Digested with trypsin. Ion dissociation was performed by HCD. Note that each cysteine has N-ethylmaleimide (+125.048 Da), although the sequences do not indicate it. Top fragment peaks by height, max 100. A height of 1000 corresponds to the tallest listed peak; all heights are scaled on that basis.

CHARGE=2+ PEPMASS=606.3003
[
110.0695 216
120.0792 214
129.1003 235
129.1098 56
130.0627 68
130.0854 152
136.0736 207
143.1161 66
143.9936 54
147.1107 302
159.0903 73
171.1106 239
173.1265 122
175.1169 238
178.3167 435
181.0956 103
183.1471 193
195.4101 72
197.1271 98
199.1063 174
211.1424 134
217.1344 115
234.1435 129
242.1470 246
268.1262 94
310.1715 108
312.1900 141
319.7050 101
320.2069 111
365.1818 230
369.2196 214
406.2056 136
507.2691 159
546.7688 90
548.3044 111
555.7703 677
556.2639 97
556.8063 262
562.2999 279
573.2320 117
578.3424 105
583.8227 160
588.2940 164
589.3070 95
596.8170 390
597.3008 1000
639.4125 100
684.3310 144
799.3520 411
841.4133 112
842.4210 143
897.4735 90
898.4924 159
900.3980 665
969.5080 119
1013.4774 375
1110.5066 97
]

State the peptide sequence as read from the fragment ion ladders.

The neutral mass calculated from the precursor m/z 606.3003 and charge 2+ is 1210.586 Da.

The y-ion series, read from the C-terminus, with a start of 19.018 (water plus a proton):
y1 147.1107: +128.0929 = K
y2 310.1715: +163.0608 = Y
y4 597.3008: +287.1293 = perhaps M + R, or T + W (order unknown)
y5 684.3310: +87.0302 = S
y6 799.3520: +115.0210 = D
y7 900.3980: +101.0460 = T
y8 1013.4774: +113.0794 = L/I
Final y -> MH+: 198.12 = perhaps P + T (order unknown)

The b ions, taken from the N-terminus, build up from a proton (1.007):
b2 199.1063: +198.0990 = perhaps P + T (order unknown)
b3 312.1900: +113.0837 = L/I

From these steps alone: [198.0990]LTDS[287.1293]YK. L = Leu or Ile.

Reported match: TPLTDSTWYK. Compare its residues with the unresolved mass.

- TP: calculated 198.100, observed 198.0990
- TW: calculated 287.127, observed 287.1293
Total: 1210.587 Da calculated, 1210.586 Da from the precursor.

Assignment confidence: firm
What each peak is: 597.3008 = y4, 555.7703 = y9++, 900.3980 = y7, 799.3520 = y6, 1013.4774 = y8, 147.1107 = y1, 171.1106 = a2, 129.1003 = y1-H2O, 136.0736 = Y immonium, 183.1471 = internal-PL-CO, 199.1063 = b2, 130.0854 = y1-NH3, 684.3310 = y5, 312.1900 = b3, 211.1424 = internal-PL, 310.1715 = y2, 181.0956 = b2-H2O, 546.7688 = y9-H2O++, 159.0903 = W immonium